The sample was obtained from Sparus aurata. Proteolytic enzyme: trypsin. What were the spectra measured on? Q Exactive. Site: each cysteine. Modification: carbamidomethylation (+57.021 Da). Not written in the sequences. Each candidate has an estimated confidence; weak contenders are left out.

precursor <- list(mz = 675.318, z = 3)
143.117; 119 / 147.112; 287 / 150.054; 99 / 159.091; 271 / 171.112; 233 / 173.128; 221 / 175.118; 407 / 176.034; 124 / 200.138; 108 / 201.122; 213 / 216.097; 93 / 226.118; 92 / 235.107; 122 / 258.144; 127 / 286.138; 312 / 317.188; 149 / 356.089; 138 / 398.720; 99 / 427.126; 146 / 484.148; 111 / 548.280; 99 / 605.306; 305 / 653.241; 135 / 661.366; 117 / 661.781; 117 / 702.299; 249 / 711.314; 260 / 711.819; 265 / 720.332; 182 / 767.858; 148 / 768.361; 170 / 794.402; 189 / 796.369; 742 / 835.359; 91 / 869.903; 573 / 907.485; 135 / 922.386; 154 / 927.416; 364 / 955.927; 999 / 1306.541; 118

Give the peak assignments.
143.117 -> a2, 171.112 -> b2, 173.128 -> internal VT-CO, 175.118 -> y1, 201.122 -> internal VT, 258.144 -> a3, 286.138 -> b3, 605.306 -> y5, 661.781 -> y11^2, 711.314 -> y12^2, 711.819 -> y12^2 iso1, 720.332 -> y6, 767.858 -> y13^2, 768.361 -> y13^2 iso1, 796.369 -> y14^2, 835.359 -> y7, 869.903 -> y15^2, 927.416 -> y16^2, 955.927 -> y17^2

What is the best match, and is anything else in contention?
IGDFGLVTRDDDDALMDR
Probability: 99%